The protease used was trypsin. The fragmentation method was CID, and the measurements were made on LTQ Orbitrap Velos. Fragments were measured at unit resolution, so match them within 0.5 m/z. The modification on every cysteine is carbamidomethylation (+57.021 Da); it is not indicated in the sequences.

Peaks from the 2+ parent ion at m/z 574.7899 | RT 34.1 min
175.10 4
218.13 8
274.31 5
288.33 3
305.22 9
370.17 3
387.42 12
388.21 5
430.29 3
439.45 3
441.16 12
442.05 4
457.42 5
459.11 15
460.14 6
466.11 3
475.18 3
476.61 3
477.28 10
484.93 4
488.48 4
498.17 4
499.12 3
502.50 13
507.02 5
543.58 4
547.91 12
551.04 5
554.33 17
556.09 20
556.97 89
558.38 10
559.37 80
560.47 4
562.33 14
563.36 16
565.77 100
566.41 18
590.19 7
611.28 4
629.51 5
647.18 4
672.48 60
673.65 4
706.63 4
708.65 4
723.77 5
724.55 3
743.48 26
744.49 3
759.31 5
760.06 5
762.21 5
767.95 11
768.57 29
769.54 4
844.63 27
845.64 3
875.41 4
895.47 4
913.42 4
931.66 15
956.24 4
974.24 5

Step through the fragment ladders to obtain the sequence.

The uncharged mass of the precursor at m/z 574.7899 (2+) is 1147.565 Da.

The y ions, taken from the C-terminus, build up from water plus a proton (19.018):
y1 175.10: +156.08 = R
y2 274.31: +99.21 = V
y3 387.42: +113.11 = L/I
y4 502.50: +115.08 = D
y5 559.37: +56.87 = G
y6 672.48: +113.11 = L/I
y7 743.48: +71.00 = A
y8 844.63: +101.15 = T
y9 931.66: +87.03 = S
Subtracting the last y ion from MH+: 216.91 = a gap that could be C(+57.02) + G

The b-ion series, read from the N-terminus, with a start of 1.007 (one proton):
b2 218.13: +217.12 = a gap that could be C(+57.02) + G
b3 305.22: +87.09 = S
b5 477.28: +172.06 = a gap that could be A + T, or D + G
b(n) 875.41: +398.13 = an unresolved gap
Delta mass, final b ion to full peptide (MH+ minus water): 255.15 = a gap that could be R + V

Combined: [217.12 Da]STALGDLVR. These steps give only the mass of each gap. Read L as L or I.

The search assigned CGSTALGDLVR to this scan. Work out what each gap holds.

C[Carbamidomethyl]G weighs 217.052, for the gap of 217.12.
Calculated mass 1147.566 Da; observed 1147.565 Da.

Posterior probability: 99%
Assigned peaks: 175.10 -> y1 | 218.13 -> b2 | 274.31 -> y2 | 305.22 -> b3 | 387.42 -> y3 | 477.28 -> b5 | 502.50 -> y4 | 559.37 -> y5 | 560.47 -> y5 13C | 562.33 -> a6 | 565.77 -> precursor-H2O++ | 672.48 -> y6 | 673.65 -> y6 13C | 743.48 -> y7 | 844.63 -> y8 | 845.64 -> y8 13C | 875.41 -> b9 | 931.66 -> y9